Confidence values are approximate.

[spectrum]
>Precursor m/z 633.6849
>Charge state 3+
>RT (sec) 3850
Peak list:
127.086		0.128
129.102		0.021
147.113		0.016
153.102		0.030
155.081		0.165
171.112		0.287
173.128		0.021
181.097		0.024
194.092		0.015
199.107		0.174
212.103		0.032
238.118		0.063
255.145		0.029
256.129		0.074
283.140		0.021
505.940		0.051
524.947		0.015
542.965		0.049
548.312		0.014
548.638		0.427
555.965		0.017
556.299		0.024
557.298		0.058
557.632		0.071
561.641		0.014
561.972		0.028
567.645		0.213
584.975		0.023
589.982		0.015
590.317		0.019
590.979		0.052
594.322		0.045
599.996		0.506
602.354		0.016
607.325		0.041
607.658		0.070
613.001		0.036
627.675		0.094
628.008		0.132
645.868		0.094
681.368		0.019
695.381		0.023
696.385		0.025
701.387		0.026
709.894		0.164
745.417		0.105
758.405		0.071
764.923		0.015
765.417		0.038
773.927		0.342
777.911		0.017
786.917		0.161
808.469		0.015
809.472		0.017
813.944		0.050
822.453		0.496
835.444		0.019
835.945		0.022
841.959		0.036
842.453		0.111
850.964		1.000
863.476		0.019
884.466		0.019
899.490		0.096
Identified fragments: y1 +K at 147.113, y8 at 863.476, y11++ +ALR at 602.354, y12++ +S at 645.868, y13++ +Q at 709.894, y14++ +A at 745.417, y15++ +G at 773.927, y16++ +P at 822.453, y16+++ at 548.638, y17++ +G at 850.964, y17+++ at 567.645, y18++ +P at 899.490, y18+++ at 599.996, b2 +TP at 199.107, b3 +G at 256.129, y1-H2O at 129.102, y13-NH3++ at 701.387, y15-H2O++ at 764.923, y15-NH3++ at 765.417, y16-NH3++ at 813.944, y17-H2O++ at 841.959, y17-NH3++ at 842.453, b2-H2O at 181.097, b3-H2O at 238.118, a2 at 171.112, p-H2O+++ at 627.675, p-NH3+++ at 628.008, internal-PG-CO at 127.086, internal-PG at 155.081, internal-GPG at 212.103, internal-GPGA at 283.140
Top hit: TPGPGAQSALRALARSSMK
How sure: probable
PTMs: none; Formula: C79H139N27O25S; Calculated monoisotopic mass: 1898.0156 Da; Mass error: +9.1 ppm; From protein: 40S ribosomal protein S14 (LOC113500782, A0A7E5WBC0); Location: 107-125; Species: Trichoplusia ni; Measured neutral mass: 1898.033 Da

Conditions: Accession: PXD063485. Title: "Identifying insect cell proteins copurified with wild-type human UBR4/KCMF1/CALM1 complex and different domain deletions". Derived from Trichoplusia ni. Sample details: strain: High Five cells; material: purified recombinant human UBR4/KCMF1/CALM1 complex with copurified insect proteins; extract: HisTrap affinity and size-exclusion purification. The peptides result from digestion with trypsin. Recorded with HCD fragmentation (instrument: Orbitrap Exploris 480).